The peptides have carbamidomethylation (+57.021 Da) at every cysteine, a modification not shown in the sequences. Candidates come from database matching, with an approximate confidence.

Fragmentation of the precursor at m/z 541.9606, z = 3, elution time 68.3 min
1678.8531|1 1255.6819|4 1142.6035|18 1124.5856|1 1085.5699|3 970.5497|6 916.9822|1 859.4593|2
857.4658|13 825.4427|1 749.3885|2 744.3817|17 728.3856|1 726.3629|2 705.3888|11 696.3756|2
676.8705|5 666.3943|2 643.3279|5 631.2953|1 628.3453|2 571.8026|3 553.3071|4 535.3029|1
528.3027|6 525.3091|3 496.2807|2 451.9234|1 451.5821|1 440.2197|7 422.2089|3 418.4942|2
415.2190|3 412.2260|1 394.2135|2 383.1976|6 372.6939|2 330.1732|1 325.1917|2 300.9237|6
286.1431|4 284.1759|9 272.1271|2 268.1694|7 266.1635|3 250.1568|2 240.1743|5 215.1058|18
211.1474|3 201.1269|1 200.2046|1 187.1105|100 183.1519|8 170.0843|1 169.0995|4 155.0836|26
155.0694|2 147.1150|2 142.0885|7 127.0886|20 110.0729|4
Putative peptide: DVGPIGDIITDLMHK, secure
Modifications: none
Chemical formula: C71H118N18O23S
Mass error: +16.1 ppm
Bond coverage: 13 of 14
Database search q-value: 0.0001
Source protein: Toxic anion resistance protein (yaaN, A0A1D2LUV1)
Position in protein: 99-113
Species: Brochothrix thermosphacta
Observed mass: 1622.860 Da
Peak labels: y1+ at 147.1150, y2+ at 284.1759, y3+ at 415.2190, y4+ at 528.3027, y5+ at 643.3279, y6+ at 744.3817, y6++ at 372.6939, y7+ at 857.4658, y8+ at 970.5497, y9+ at 1085.5699, y10+ at 1142.6035, y10++ at 571.8026, y11+ at 1255.6819, y11++ at 628.3453, y12++ at 676.8705, y12+++ at 451.5821, y13++ at 705.3888, b2+ at 215.1058, b3+ at 272.1271, y2-H2O+ at 266.1635, y6-H2O+ at 726.3629, y10-H2O+ at 1124.5856, y13-H2O++ at 696.3756, b8-H2O+ at 749.3885, a2+ at 187.1105, GP-CO internal at 127.0886, GP internal at 155.0836, PI-CO internal at 183.1519, PI internal at 211.1474, GPI internal at 268.1694, IGD internal at 286.1431, GPIG internal at 325.1917, PIGD internal at 383.1976, PIGDI internal at 496.2807, Imm-H at 110.0729

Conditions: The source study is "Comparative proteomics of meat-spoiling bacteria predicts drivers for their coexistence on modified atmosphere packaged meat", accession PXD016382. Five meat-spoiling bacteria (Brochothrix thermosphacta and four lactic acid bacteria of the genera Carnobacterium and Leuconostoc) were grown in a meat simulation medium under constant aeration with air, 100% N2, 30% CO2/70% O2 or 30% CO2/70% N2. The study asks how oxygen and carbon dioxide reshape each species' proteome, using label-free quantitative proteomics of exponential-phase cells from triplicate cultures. Sample details: material: bacterial cells; medium: meat simulation medium; time: exponential growth phase. Enzyme: trypsin. The instrument was Q Exactive HF-X, and the fragmentation method was HCD.